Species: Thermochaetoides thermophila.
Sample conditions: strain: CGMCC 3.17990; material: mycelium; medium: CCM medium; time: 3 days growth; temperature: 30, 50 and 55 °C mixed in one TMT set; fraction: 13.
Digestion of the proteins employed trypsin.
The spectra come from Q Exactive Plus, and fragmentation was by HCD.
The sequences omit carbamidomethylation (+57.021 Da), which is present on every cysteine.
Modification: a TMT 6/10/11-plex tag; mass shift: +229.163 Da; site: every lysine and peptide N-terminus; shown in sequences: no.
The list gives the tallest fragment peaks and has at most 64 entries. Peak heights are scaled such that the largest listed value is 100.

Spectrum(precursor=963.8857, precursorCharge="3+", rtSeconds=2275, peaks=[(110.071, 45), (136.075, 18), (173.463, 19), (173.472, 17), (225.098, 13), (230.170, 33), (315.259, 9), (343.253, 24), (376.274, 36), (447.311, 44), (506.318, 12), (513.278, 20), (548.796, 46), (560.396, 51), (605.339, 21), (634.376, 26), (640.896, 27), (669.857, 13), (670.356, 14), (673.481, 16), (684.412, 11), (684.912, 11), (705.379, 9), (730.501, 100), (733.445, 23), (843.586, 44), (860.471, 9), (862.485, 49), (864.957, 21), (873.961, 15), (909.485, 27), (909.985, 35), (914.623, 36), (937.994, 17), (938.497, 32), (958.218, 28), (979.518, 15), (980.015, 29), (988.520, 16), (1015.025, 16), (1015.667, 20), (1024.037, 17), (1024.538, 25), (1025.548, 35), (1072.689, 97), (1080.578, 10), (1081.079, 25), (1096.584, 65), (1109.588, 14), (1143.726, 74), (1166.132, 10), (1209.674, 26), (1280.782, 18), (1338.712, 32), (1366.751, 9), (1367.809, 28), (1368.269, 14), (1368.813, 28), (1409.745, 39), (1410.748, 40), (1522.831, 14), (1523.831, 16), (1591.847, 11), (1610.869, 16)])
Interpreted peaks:
110.071 → imm. H
136.075 → imm. Y
225.098 → internal SH
230.170 → intact tag
315.259 → a1
343.253 → b1
376.274 → y1
447.311 → y2
506.318 → b2
560.396 → y3
634.376 → b3
640.896 → y11++
673.481 → y4
684.412 → y12++
684.912 → y12++ iso1
730.501 → y5
733.445 → b4
843.586 → y6
862.485 → b5
864.957 → b13-H2O++
873.961 → b13++
909.485 → b14++
909.985 → b14++ iso1
914.623 → y7
937.994 → b15++
938.497 → b15++ iso1
958.218 → prec-NH3+++
979.518 → b16-H2O++
980.015 → b16-H2O++ iso1
988.520 → b16++
1015.025 → b17-H2O++
1015.667 → y8
1024.037 → b17++
1024.538 → b17++ iso1
1025.548 → b6
1072.689 → y9
1080.578 → b18++
1081.079 → b18++ iso1
1096.584 → b7
1143.726 → y10
1209.674 → b8
1280.782 → y11
1338.712 → b9
1367.809 → y12
1368.813 → y12 iso1
1409.745 → b10
1410.748 → b10 iso1
1522.831 → b11
1523.831 → b11 iso1
1591.847 → b12-H2O
Proposed sequence: LYQVEYALEAISHAGTAIGILAK
Estimated confidence: 99%
Modifications: only the fixed ones | Molecular formula: C128[13C]8H219N29[15N]2O37 | Calculated monoisotopic mass: 2888.6417 Da | Mass error: -2.2 ppm | Backbone bonds with an ion: 22 of 22 | Organism: Chaetomium thermophilum